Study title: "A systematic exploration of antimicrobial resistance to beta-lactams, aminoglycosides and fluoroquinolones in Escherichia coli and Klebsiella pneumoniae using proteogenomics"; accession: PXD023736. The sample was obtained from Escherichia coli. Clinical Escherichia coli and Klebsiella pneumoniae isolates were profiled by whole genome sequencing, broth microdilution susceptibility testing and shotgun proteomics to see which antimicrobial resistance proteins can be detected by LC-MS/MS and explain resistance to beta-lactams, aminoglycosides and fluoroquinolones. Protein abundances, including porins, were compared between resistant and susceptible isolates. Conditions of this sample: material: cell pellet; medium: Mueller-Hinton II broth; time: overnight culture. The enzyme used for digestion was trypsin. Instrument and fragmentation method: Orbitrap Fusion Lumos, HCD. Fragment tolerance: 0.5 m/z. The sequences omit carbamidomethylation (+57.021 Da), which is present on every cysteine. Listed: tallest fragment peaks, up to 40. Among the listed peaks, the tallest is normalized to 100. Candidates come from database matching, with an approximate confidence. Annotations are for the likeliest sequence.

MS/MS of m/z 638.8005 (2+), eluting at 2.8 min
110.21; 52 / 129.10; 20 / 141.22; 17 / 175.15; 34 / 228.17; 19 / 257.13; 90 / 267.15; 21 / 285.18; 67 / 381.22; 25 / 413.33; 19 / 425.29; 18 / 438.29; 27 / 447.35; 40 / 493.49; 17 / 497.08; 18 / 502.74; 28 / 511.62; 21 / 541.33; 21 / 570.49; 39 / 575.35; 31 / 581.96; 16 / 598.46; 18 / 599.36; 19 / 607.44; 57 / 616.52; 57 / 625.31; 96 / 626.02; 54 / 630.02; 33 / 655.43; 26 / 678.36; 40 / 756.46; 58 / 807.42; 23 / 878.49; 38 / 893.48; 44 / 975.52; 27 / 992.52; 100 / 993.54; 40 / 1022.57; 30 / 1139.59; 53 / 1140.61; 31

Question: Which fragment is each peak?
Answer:
y1 +R: 175.15
y3 +HT: 413.33
y4 +Q: 541.33
y5 +H: 678.36
y6 +E: 807.42
y7 +A: 878.49
y8 +N: 992.52
y8^2+: 497.08
y9 +F: 1139.59
y9^2+: 570.49
b2 +HF: 285.18
b5 +NAE: 599.36
y8-NH3: 975.52
b2-H2O: 267.15
b3-H2O: 381.22
a2: 257.13
prec-H2O^2+: 630.02
y8 isotope: 993.54
y9 isotope: 1140.61

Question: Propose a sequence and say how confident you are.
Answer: HFNAEHQHTR 99%